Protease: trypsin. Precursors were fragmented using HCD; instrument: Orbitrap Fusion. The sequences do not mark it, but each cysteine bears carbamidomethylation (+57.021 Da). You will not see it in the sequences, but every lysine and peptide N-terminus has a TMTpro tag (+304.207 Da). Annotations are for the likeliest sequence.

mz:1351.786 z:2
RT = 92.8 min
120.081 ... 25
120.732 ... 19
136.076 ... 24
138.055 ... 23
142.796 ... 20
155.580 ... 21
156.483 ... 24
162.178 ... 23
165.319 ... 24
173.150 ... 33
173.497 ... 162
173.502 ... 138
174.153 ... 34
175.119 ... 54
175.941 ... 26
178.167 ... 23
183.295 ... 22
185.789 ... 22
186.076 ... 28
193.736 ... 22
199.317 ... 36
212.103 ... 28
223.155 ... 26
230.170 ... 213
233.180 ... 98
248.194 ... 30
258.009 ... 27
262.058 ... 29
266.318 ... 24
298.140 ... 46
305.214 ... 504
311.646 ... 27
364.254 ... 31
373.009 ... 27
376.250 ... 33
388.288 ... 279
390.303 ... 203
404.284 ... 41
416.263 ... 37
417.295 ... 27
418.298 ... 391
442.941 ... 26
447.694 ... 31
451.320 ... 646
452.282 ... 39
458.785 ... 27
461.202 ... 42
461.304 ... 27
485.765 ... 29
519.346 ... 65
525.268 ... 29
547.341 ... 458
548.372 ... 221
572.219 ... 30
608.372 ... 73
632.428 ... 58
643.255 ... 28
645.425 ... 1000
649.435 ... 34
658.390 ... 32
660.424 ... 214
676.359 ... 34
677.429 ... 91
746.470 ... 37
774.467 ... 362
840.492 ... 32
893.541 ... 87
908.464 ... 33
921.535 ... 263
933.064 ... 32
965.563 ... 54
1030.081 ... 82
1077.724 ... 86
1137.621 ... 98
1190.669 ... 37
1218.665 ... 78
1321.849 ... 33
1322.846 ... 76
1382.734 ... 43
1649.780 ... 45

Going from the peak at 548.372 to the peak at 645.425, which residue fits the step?
Observed difference: 97.053. Matching residue: proline (P). Residue mass: 97.053.

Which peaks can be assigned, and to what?
m/z 645.425: y(3)
m/z 451.320: y(1)
m/z 305.214: tag ion
m/z 547.341: b(2)
m/z 418.298: b(1)
m/z 774.467: b(4)
m/z 921.535: b(5)
m/z 548.372: y(2)
m/z 660.424: b(3)
m/z 390.303: a(1)
m/z 677.429: internal PFK
m/z 893.541: a(5)
m/z 1077.724: y(4)
m/z 1218.665: b(8)
m/z 519.346: a(2)
m/z 632.428: a(3)
m/z 298.140: internal PAE
m/z 461.202: internal PAEY
m/z 1190.669: a(8)
m/z 746.470: a(4)
m/z 1321.849: y(6)
m/z 840.492: internal YPFK
m/z 120.081: imm F
m/z 136.076: imm Y

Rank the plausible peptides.
IEINFPAEYPFKPPK, probability 99%

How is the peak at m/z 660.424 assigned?
For m/z 660.424, the assignment is b(3): the first 3 residues (IEI), charge 1+.

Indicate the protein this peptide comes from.
Ubiquitin-conjugating enzyme E2L 3 (Ube2l3, A0ABK0LLL1), residues 65 to 79.

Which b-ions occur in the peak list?
b1, b2, b3, b4, b5 and b8.